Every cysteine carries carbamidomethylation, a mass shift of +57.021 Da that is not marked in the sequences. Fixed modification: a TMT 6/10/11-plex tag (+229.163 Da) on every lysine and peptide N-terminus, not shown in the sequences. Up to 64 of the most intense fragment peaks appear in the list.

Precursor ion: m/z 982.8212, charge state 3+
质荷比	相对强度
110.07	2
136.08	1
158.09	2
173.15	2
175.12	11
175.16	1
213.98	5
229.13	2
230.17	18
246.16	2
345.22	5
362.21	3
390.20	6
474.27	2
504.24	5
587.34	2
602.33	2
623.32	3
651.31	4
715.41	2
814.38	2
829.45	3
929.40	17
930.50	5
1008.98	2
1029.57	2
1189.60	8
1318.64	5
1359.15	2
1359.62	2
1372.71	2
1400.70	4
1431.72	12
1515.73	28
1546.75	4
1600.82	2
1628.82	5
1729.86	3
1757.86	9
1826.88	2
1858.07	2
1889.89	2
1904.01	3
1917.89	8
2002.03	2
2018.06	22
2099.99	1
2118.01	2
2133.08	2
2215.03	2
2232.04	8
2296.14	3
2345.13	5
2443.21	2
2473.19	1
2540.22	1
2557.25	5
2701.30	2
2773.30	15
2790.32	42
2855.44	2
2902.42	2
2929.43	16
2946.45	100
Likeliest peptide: CNFYDNKDLECVTNLQEVAR
Match confidence: almost certain
PTMs: only the fixed ones | Precursor mass error: +0.0 ppm | From protein: Lysosomal protective protein (CTSA, P10619)
Ions assigned: 136.08 -> Y immonium, 158.09 -> y1-NH3, 175.12 -> y1, 229.13 -> y2-NH3, 230.17 -> whole tag, 246.16 -> y2, 345.22 -> y3, 362.21 -> a1, 390.20 -> b1, 474.27 -> y4, 504.24 -> b2, 587.34 -> int DNK, 602.33 -> y5, 623.32 -> a3, 651.31 -> b3, 715.41 -> y6, 814.38 -> b4, 829.45 -> y7, 929.40 -> b5, 930.50 -> y8, 1008.98 -> b12^2, 1029.57 -> y9, 1189.60 -> y10, 1318.64 -> y11, 1372.71 -> a7, 1400.70 -> b7, 1431.72 -> y12, 1515.73 -> b8, 1546.75 -> y13, 1600.82 -> a9, 1628.82 -> b9, 1729.86 -> a10, 1757.86 -> b10, 1889.89 -> a11, 1904.01 -> y14, 1917.89 -> b11, 2018.06 -> y15, 2099.99 -> b13-H2O, 2118.01 -> b13, 2133.08 -> y16, 2215.03 -> b14-NH3, 2232.04 -> b14, 2296.14 -> y17, 2345.13 -> b15, 2443.21 -> y18, 2473.19 -> b16, 2540.22 -> y19-NH3, 2557.25 -> y19, 2701.30 -> b18, 2946.45 -> precursor

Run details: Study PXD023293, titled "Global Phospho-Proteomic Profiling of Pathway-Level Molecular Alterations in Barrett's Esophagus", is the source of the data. Sample source (organism): Homo sapiens. The sample: material: esophageal biopsy; multiplexed: Barrett's esophagus, paired adjacent normal and non-Barrett's control biopsies. Proteins were cut into peptides with trypsin. What were the spectra measured on? Q Exactive HF-X. The software merged each recognised isotope cluster into one peak at charge 1.